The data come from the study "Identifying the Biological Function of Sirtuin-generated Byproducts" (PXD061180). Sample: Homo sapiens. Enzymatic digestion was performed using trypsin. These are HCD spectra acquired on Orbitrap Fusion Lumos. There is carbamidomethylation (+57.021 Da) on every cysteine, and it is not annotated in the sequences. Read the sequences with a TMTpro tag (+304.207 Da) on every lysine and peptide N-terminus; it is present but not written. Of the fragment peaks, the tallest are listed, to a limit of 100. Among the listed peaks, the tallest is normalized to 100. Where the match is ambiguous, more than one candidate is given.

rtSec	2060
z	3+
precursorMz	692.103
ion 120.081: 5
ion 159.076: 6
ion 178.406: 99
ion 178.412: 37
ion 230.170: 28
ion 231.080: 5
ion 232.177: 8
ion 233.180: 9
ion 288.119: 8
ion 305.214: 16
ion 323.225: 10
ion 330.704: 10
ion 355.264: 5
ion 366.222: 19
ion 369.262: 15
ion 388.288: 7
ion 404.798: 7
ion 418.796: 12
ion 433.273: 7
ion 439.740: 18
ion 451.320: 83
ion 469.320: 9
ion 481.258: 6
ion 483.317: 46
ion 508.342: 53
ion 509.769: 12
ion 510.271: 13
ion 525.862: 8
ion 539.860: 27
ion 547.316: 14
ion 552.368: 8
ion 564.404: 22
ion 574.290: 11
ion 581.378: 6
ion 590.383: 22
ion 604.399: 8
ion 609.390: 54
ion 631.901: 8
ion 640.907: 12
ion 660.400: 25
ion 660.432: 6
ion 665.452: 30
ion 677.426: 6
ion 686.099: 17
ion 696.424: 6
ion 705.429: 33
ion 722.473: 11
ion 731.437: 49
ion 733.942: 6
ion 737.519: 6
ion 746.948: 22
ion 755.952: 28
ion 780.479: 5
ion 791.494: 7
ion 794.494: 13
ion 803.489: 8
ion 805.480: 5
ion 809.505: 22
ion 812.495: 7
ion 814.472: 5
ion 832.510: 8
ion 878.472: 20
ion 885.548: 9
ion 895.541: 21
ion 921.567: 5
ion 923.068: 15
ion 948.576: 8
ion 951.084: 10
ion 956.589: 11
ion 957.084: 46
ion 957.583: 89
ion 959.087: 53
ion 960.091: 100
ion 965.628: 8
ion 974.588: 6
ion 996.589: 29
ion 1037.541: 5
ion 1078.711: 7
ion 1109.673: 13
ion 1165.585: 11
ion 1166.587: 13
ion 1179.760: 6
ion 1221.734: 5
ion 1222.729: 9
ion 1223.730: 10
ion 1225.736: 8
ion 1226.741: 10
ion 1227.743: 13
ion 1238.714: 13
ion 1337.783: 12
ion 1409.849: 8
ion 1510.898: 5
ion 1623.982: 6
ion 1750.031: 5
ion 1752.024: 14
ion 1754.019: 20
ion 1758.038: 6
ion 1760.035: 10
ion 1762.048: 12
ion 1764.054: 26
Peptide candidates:
  KVEITTETIK [0.99]
Formula: C75[13C]21H167N15[15N]6O27
Theoretical neutral mass: 2073.2867 Da
Bond coverage: 9 of 9
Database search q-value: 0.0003
Species: Homo sapiens
Observed mass: 2073.287 Da
Order taken from the database: none
Fragment matches: 451.32: y1; 483.32: b3++; 705.43: b7++; 665.45: y3; 996.59: y6; 755.95: b8++; 539.86: b4++; 590.38: b5++; 564.40: y2; 746.95: b8-H2O++; 895.54: y5; 686.10: precursor-H2O+++; 305.21: cleaved tag; 369.26: b1++; 1238.71: y8; 794.49: y4; 1109.67: y7; 418.80: b2++; 1337.78: y9; 640.91: b6++; 1409.85: b7; 965.63: b3; 631.90: b6-H2O++; 803.49: b9-H2O++; 812.50: b9++; 1078.71: b4; 581.38: b5-H2O++; 696.42: b7-H2O++; 737.52: b1; 1179.76: b5; 1623.98: b9; 1510.90: b8